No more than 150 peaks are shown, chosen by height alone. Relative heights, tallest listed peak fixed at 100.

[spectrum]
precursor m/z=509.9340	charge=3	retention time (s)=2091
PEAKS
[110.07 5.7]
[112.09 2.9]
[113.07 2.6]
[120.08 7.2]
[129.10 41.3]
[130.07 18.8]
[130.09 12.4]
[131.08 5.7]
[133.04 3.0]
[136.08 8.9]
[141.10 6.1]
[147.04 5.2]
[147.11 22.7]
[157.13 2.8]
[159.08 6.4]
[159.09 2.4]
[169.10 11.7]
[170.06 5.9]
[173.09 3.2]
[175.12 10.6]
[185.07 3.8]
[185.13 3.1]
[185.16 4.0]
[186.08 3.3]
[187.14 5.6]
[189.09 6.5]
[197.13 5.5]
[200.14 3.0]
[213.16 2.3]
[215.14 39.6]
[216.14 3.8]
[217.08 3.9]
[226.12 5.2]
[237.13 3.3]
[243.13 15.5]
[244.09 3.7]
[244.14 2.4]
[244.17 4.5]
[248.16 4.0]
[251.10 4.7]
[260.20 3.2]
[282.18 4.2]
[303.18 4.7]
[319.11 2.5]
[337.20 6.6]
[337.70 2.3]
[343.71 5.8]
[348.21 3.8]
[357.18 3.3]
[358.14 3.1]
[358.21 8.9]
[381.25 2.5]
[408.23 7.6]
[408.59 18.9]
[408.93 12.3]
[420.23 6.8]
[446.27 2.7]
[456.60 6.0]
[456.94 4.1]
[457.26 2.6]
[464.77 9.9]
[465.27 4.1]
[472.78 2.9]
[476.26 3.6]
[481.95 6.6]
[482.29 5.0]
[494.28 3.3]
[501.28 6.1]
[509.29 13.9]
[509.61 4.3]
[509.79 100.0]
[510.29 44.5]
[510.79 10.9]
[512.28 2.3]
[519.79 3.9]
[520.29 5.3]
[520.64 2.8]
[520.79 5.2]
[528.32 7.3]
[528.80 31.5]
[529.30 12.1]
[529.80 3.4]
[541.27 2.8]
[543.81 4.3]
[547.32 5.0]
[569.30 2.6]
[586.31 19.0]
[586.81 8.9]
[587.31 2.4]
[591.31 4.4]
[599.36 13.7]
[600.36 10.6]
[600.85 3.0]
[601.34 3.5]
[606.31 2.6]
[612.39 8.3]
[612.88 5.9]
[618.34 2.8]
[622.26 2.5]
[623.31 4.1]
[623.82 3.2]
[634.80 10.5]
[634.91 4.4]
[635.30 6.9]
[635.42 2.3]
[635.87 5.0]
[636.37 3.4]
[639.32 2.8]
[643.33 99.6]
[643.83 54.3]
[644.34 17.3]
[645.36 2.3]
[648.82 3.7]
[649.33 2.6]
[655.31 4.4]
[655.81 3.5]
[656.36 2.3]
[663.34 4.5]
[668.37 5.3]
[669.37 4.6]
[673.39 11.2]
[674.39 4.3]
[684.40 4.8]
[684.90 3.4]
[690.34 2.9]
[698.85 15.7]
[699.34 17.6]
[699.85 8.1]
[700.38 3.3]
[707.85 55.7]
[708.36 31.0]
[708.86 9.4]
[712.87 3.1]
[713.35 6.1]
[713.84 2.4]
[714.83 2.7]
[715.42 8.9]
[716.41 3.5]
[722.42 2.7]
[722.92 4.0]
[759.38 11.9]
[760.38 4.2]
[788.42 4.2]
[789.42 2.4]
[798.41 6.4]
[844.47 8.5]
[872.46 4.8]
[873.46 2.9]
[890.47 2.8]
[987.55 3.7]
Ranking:
1. LENDQIENLRQR: 99%
Modified residues: none | Elemental formula: C62H106N22O23 | Precursor mass error: +0.0 ppm | Share of listed intensity explained: 40% | Cleavages seen: 9 of 11 | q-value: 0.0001 | Protein match: Methionine--tRNA ligase, cytoplasmic (Mars1, Q68FL6) | Order not fixed by the main ion series: N8-R10
Peak assignments:
112.09 → imm R-17
175.12 → y1
215.14 → a2
216.14 → a2 13C
243.13 → b2
244.09 → internal-EN
244.14 → b2 13C
303.18 → y2
343.71 → y5^2
357.18 → b3
358.14 → internal-NDQ
408.23 → y6^2
464.77 → y7^2
465.27 → y7^2 13C
519.79 → y8-18^2
520.29 → y8-17^2
520.79 → y8-17^2 13C
528.80 → y8^2
529.30 → y8^2 13C
529.80 → y8^2 13C2
586.31 → y9^2
586.81 → y9^2 13C
587.31 → y9^2 13C2
643.33 → y10^2
643.83 → y10^2 13C
644.34 → y10^2 13C2
698.85 → y11-18^2
699.34 → y11-17^2
699.85 → y11-17^2 13C
707.85 → y11^2
708.36 → y11^2 13C
708.86 → y11^2 13C2
713.35 → b6
798.41 → y6-17

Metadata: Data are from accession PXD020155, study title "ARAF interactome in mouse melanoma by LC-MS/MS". Taxon: Mus musculus. Sample conditions: strain: NRAS-mutated mouse melanoma cells; material: cultured melanoma cells; medium: HAM F-12 with 10% fetal bovine serum; extract: anti-ARAF immunoprecipitation, on-bead tryptic digest. The enzyme used for digestion was trypsin. Fragmentation: HCD; instrument: Q Exactive HF-X.